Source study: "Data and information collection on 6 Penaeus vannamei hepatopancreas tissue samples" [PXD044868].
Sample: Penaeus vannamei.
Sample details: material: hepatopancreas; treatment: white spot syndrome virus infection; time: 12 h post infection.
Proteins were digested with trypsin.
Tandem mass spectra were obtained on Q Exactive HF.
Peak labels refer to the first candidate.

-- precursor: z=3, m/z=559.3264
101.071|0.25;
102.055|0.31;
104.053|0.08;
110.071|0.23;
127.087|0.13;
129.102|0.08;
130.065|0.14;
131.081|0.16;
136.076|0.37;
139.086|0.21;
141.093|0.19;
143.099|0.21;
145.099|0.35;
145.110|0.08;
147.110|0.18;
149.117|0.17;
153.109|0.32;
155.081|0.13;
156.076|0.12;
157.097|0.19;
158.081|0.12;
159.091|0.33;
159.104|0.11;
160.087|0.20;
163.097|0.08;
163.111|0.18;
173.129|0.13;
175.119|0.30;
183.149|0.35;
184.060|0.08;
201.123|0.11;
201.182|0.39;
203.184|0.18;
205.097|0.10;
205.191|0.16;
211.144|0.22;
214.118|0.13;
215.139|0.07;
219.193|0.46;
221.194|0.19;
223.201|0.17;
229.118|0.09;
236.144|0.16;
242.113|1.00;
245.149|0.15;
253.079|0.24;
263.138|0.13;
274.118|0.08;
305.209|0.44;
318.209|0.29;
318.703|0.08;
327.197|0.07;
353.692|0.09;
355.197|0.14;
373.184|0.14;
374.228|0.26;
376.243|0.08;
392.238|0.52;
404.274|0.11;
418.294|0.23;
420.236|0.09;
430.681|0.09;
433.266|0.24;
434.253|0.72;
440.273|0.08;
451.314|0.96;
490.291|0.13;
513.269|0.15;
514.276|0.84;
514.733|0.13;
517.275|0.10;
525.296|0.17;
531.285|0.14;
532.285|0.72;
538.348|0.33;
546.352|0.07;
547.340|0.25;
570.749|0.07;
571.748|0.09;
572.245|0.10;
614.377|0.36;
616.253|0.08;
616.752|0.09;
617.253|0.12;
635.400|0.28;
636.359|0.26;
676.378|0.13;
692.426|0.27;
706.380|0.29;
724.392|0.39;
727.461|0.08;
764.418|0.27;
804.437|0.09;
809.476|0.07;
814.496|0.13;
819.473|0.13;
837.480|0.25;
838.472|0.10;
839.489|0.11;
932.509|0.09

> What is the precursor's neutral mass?
Take the m/z, subtract 1.00728, multiply what remains by 3, and you get 1674.957 Da.

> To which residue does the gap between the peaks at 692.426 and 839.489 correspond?
The distance between the peaks is 147.063, which fits the residue mass of phenylalanine (F), 147.068.

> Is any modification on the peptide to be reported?
Yes, list an iTRAQ 8-plex tag on the N-terminus and an iTRAQ 8-plex tag on K10.

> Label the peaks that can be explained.
451.314 = y1 | 538.348 = y2 | 635.400 = y3 | 318.209 = y3++ | 692.426 = y4 | 839.489 = y5 | 433.266 = b1 | 490.291 = b2 | 724.392 = b4 | 837.480 = b5 | 706.380 = b4-H2O | 819.473 = b5-H2O | 809.476 = a5 | 101.071 = imm. Q

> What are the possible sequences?
1) [iTRAQ8plex]-QGFSIFGPSK[iTRAQ8plex] (99%)

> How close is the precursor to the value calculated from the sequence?
theoretical_mz=559.3258; error=+1.1 ppm.

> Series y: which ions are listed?
y1, y2, y3, y4 and y5.

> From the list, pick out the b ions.
b1, b2, b4 and b5.

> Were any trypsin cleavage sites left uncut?
Count: 0.